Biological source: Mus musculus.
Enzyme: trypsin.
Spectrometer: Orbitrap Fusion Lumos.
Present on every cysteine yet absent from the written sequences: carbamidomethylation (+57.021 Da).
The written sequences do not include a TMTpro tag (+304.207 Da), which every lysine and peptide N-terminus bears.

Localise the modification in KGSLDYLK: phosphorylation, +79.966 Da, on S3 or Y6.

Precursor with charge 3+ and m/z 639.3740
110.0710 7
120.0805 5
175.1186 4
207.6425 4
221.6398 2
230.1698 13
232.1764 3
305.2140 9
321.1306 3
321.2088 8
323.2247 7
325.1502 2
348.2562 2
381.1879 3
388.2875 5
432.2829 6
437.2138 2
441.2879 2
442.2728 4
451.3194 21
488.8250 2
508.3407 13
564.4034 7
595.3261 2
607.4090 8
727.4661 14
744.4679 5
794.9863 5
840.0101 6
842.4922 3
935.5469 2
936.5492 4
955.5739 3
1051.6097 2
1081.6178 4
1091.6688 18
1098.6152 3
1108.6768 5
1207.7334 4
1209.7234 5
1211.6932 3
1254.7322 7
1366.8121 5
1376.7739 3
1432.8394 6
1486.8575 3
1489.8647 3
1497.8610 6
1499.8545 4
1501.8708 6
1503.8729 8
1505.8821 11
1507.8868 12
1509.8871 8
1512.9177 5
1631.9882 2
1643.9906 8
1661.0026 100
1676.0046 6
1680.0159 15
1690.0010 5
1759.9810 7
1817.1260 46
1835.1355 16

Ion evidence (y3+ at 727.4661, y4+ at 842.4922 and y5+ at 955.5739) fits S3, not Y6. KGS[Phospho]LDYLK, with S3 as the site.

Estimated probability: 0.99
Peak identities:
451.3194  y1+
1091.6688  b5-H3PO4+
727.4661  y3+
305.2140  cleaved tag
1254.7322  b6-H3PO4+
564.4034  y2+
432.2829  b3-H3PO4++
1081.6178  y7-H3PO4+
842.4922  y4+
955.5739  y5+
488.8250  b4-H3PO4++
595.3261  b5++